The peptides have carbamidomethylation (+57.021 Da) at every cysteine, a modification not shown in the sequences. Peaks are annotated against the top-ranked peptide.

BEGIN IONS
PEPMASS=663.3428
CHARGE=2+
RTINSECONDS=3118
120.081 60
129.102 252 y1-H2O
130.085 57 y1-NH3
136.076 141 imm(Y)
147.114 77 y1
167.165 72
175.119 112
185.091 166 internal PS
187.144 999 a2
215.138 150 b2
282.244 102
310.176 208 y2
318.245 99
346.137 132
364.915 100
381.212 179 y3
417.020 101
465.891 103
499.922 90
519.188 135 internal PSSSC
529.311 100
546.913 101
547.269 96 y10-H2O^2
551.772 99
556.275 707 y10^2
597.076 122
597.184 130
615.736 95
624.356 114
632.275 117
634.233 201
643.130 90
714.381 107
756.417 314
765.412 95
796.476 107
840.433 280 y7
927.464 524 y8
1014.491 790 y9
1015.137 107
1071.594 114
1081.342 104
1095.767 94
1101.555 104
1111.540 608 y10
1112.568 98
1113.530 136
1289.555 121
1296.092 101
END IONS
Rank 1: TLPSSSCLVAYK (99%)
Chemical formula: C58H96N14O19S
Monoisotopic mass: 1324.6697 Da
Error: +1.0 ppm
Intensity explained: 59%
Bond coverage: 7 of 11
From protein: Disks large-associated protein 4 (Dlgap4, B1AZP2)
Residues: 547-558
Precursor neutral mass: 1324.671 Da
Residues whose order the peaks leave open: T1-L2, S6-V9

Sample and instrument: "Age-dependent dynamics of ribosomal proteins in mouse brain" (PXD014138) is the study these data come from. The sample derives from Mus musculus. Conditions of this sample: strain: CD-1 IGS. Digest: trypsin. The mass spectrometer used for acquisition was Orbitrap Fusion.